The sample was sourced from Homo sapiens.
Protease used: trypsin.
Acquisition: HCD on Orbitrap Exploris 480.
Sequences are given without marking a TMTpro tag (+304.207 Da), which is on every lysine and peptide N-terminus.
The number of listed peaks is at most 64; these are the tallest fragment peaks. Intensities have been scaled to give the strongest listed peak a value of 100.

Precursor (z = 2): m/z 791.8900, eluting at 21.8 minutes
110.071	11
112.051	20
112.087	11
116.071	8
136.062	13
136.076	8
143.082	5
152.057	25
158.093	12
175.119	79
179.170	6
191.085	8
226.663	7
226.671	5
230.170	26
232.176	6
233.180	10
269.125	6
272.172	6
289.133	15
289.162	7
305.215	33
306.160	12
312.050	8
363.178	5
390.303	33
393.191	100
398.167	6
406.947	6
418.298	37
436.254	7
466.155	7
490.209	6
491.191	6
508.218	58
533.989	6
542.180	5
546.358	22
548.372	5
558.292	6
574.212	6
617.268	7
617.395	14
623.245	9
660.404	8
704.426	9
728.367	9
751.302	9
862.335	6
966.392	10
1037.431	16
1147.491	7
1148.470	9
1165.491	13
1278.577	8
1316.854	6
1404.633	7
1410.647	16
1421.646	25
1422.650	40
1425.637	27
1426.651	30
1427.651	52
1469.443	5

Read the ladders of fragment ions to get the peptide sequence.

From precursor m/z 791.8900 and charge 2+, the neutral mass comes to 1581.765 Da.

The y series is read from the C-terminus and starts from water plus a proton (19.018):
y1 175.119: +156.101 = R
y2 306.160: +131.041 = M
y3 393.191: +87.031 = S
y4 508.218: +115.027 = D
y5 623.245: +115.027 = D
y6 751.302: +128.057 = Q
y8 966.392: +215.090 = a gap that may be N + T, or Q + S (this step gives no order)
y9 1037.431: +71.039 = A
y10 1165.491: +128.060 = Q
Final y -> MH+: 417.28 = L/I with the terminal +304.21

b series, N-terminal residue first, counted from a proton (1.007):
b1 418.298: +417.291 = L/I with the terminal +304.21
b2 546.358: +128.060 = Q
b3 617.395: +71.037 = A
b4 704.426: +87.031 = S

Joining the ladders at b 704.426 and y 751.302: 128.05 = Q

Match = IQASQQDDSMR, mass (calc.) = 1581.774 Da. Caveat: nothing in these steps tells L from I.

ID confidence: 0.99
Fragment ions:
| m/z | ion |
|---|---|
| 112.087 | R-NH3 immonium |
| 158.093 | y1-NH3+ |
| 175.119 | y1+ |
| 289.133 | y2-NH3+ |
| 305.215 | tag ion |
| 306.160 | y2+ |
| 390.303 | a1+ |
| 393.191 | y3+ |
| 418.298 | b1+ |
| 490.209 | y4-H2O+ |
| 491.191 | y4-NH3+ |
| 508.218 | y4+ |
| 546.358 | b2+ |
| 617.395 | b3+ |
| 623.245 | y5+ |
| 704.426 | b4+ |
| 751.302 | y6+ |
| 862.335 | y7-NH3+ |
| 966.392 | y8+ |
| 1037.431 | y9+ |
| 1148.470 | y10-NH3+ |
| 1165.491 | y10+ |